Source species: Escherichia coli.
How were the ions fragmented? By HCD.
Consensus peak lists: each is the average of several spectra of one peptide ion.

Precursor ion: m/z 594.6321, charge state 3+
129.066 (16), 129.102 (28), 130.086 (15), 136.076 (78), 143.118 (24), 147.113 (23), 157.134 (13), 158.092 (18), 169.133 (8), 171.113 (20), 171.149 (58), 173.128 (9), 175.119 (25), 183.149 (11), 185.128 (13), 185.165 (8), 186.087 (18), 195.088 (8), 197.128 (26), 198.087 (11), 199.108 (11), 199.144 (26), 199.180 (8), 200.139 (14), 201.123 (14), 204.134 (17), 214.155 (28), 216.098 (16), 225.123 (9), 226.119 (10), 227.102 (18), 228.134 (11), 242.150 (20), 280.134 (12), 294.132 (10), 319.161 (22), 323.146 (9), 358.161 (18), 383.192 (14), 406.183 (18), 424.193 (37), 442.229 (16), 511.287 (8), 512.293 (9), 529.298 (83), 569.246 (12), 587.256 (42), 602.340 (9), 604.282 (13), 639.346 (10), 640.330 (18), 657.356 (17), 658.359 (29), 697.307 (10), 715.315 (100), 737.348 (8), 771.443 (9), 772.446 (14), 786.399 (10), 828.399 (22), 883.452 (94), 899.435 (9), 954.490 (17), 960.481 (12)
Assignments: 147.113 -> y1 +K | 319.161 -> y3 +GD | 529.298 -> y5 +PL | 657.356 -> y6 +Q | 786.399 -> y7 +E | 883.452 -> y8 +P | 442.229 -> y8(2+) | 954.490 -> y9 +A | 195.088 -> b2 +HG | 323.146 -> b3 +Q | 424.193 -> b4 +T | 587.256 -> b5 +Y | 294.132 -> b5(2+) | 715.315 -> b6 +Q | 358.161 -> b6(2+) | 828.399 -> b7 +I | 899.435 -> b8 +A | 129.102 -> y1-H2O | 130.086 -> y1-NH3 | 511.287 -> y5-H2O | 639.346 -> y6-H2O | 640.330 -> y6-NH3 | 406.183 -> b4-H2O | 569.246 -> b5-H2O | 697.307 -> b6-H2O | 143.118 -> int(LG-CO) | 157.134 -> int(IA-CO) | 158.092 -> int(GQ-CO) | 171.113 -> int(LG) | 185.128 -> int(IA) | 186.087 -> int(GQ) | 199.108 -> int(PE-CO) | 214.155 -> int(QI-CO) | 226.119 -> int(QP) | 227.102 -> int(PE) | 242.150 -> int(QI) | 383.192 -> int(PLGD) | 136.076 -> imm(Y)
Match: HGQTYQIAPEQPLGDK [near certain]
PTMs: none
Elemental formula: C78H120N22O26
Explained intensity: 70%
Protein's organism: Escherichia coli
Order not fixed by the main ion series: H1-G2, P12-L13, G14-D15